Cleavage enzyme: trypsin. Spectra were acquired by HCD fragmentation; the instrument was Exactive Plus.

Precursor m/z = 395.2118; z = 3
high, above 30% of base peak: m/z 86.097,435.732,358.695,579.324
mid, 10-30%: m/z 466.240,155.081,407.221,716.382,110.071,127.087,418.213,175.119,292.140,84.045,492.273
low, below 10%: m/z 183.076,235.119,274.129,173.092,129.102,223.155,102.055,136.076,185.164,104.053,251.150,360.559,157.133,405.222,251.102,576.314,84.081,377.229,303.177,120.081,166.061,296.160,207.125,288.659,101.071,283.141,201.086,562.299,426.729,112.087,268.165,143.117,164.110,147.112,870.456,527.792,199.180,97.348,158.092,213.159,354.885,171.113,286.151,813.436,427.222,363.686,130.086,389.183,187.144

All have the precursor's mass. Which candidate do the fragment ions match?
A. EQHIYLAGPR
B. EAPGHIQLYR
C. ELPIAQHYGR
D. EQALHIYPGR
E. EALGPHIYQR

Option E, EALGPHIYQR.

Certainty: very strong, 99%
Assigned peaks:
y1	175.12
y2	303.18
y3	466.24
y4	579.32
y5	716.38
y5++	358.70
y6	813.44
y6++	407.22
y7	870.46
y7++	435.73
y8++	492.27
y9++	527.79
b2	201.09
y1-NH3	158.09
y2-NH3	286.15
y4-NH3	562.30
y7-NH3++	427.22
b2-H2O	183.08
b3-H2O	296.16
a1	102.06
a2	173.09
GP-CO internal	127.09
LG-CO internal	143.12
GP internal	155.08
LG internal	171.11
PH-CO internal	207.13
HI-CO internal	223.16
PH internal	235.12
HI internal	251.15
LGP internal	268.17
GPH internal	292.14
LGPH internal	405.22
E-H2O immonium	84.05
L/I immonium	86.10
Q immonium	101.07
H immonium	110.07
R-NH3 immonium	112.09
Y immonium	136.08